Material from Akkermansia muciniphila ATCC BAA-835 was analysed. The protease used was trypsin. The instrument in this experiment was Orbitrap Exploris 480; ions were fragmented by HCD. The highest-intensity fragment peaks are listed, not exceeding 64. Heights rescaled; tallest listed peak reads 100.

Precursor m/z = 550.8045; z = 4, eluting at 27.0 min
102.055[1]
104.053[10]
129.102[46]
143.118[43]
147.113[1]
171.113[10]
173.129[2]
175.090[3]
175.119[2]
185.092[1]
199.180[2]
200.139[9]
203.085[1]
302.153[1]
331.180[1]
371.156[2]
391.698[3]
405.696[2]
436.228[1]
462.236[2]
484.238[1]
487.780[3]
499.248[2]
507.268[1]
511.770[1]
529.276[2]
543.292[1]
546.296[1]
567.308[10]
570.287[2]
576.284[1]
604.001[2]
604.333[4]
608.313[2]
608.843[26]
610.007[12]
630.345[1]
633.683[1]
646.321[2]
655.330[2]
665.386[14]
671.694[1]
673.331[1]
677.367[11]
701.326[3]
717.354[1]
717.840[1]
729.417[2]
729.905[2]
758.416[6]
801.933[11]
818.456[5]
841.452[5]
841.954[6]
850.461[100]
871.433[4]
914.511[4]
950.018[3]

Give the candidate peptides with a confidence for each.
GLMAKPSGEIIERPITANFR
Confidence: secure, 99%
Other contenders: -

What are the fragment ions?
102.06: imm(E), 104.05: imm(M), 143.12: a2, 171.11: b2, 175.09: internal-MA-CO, 175.12: y1, 185.09: internal-PS, 200.14: internal-AK, 203.09: internal-MA, 302.15: b3, 331.18: internal-MAK, 371.16: internal-PSGE, 436.23: y3, 484.24: internal-PSGEI, 487.78: y8 2+, 507.27: y4, 543.29: y9-H2O 2+, 546.30: precursor-H2O 4+, 567.31: y15 3+, 608.31: y5, 608.84: y10 2+, 610.01: y16 3+, 633.68: y17 3+, 665.39: y11 2+, 677.37: y18 3+, 729.91: y12 2+, 758.42: y13 2+, 801.93: y14 2+, 818.46: y7, 841.45: y15-H2O 2+, 841.95: y15-NH3 2+, 850.46: y15 2+, 871.43: b9, 914.51: y16 2+, 950.02: y17 2+

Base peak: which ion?
The peak at m/z 850.461 comes from y15 2+, that is, the last 15 residues (PSGEIIERPITANFR), charge 2+.

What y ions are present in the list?
y1, y3, y4, y5, y7, y8, y10, y11, y12, y13, y14, y15, y16, y17 and y18.

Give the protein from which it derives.
DNA-directed RNA polymerase subunit beta' (rpoC, B2UQY1), residues 747 to 766.

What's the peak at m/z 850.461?
m/z 850.461 represents y15 2+, namely the last 15 residues (PSGEIIERPITANFR), charge 2+.